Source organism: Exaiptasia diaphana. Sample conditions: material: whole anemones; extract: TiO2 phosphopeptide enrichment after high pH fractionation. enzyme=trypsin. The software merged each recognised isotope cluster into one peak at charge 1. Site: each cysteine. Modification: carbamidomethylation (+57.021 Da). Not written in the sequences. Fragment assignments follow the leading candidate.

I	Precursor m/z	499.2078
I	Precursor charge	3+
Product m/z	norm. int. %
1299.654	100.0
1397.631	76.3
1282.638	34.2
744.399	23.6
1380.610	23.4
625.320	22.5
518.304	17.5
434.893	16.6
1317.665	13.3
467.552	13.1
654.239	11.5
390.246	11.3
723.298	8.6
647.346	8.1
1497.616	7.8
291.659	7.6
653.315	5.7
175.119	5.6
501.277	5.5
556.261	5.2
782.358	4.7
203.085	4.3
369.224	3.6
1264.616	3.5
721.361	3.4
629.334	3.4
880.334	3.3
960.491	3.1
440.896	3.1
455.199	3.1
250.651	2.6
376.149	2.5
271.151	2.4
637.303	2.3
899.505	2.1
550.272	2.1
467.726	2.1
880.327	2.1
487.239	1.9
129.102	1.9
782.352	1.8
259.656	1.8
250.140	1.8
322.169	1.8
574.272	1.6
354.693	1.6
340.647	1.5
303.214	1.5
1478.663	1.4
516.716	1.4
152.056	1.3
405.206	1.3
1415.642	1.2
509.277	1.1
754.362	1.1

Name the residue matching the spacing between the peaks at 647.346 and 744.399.
The residue mass of proline (P) is 97.053, which matches the gap of 97.053.

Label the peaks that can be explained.
y1 175.119, y2 303.214, y3 390.246, y4 518.304, y4++ 259.656, y5 647.346, y6 744.399, b2 271.151, y4-NH3 501.277, y4-H2O++ 250.651, y5-H2O 629.334, y8-H3PO4 960.491, b4-H3PO4 487.239, b5-H3PO4 654.239, b6-H3PO4++ 376.149, b7-H3PO4 880.334

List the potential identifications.
1. NRS[+79.9663]FS[+79.9663]PEQSKR	99%

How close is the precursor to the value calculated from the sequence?
The computed m/z is 499.2079; the error is therefore -0.1 ppm.

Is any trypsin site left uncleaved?
2, namely after R2 and K10.

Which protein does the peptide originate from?
CWF21 domain-containing protein (A0A913WSW5), residues 425 to 435.

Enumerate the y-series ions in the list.
y1, y2, y3, y4, y5 and y6.